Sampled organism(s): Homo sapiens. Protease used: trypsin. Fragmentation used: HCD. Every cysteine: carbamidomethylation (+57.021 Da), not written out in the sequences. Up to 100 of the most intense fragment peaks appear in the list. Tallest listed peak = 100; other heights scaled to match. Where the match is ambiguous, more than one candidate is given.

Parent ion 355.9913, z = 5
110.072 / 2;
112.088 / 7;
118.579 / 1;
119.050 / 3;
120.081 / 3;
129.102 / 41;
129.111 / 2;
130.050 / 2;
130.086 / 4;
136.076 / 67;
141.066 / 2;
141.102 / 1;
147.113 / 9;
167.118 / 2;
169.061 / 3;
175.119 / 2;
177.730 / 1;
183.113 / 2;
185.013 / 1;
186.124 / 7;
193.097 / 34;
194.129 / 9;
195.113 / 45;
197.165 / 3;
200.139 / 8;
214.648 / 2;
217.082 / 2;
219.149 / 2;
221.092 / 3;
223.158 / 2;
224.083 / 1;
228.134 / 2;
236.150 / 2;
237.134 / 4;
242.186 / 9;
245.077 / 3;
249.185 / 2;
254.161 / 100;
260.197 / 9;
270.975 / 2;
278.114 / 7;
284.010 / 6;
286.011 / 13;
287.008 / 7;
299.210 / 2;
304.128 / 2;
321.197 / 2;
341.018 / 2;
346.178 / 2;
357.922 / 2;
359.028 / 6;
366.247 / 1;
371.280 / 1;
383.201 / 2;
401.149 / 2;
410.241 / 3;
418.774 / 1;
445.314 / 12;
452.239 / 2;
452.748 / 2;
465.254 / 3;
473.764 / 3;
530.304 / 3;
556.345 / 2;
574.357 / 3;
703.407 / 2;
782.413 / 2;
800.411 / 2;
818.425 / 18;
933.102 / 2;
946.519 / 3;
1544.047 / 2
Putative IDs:
1. RPEGYNLKDEEGKLK: high
Mods: none; Molecular formula: C77H126N22O26; Protein: Serine/threonine-protein phosphatase 2A 55 kDa regulatory subunit B gamma isoform (PPP2R2C, Q9Y2T4); Protein positions: 126-140; Species: Homo sapiens; Residues whose order the peaks leave open: R1-P2, G4-N6, G12-K13
Fragment matches: imm. R-17 at 112.088; b2-18^2 at 118.579; y1-18 at 129.102; a1 at 129.111; y1-17 at 130.086; imm. Y at 136.076; y1 at 147.113; internal-GK at 186.124; internal-GY-28 at 193.097; internal-NL-28 at 200.139; y4-17^2 at 214.648; internal-DE-28 at 217.082; internal-GY at 221.092; y4^2 at 223.158; internal-NL at 228.134; b2-18 at 236.150; b2-17 at 237.134; y2-18 at 242.186; internal-DE at 245.077; b2 at 254.161; y2 at 260.197; internal-YN at 278.114; internal-GKL at 299.210; b3 at 383.201; y4 at 445.314; y12^3 at 465.254; y8^2 at 473.764; y9^2 at 530.304; y5-18 at 556.345; y5 at 574.357; y6 at 703.407; y7-18 at 800.411; y7 at 818.425; y8 at 946.519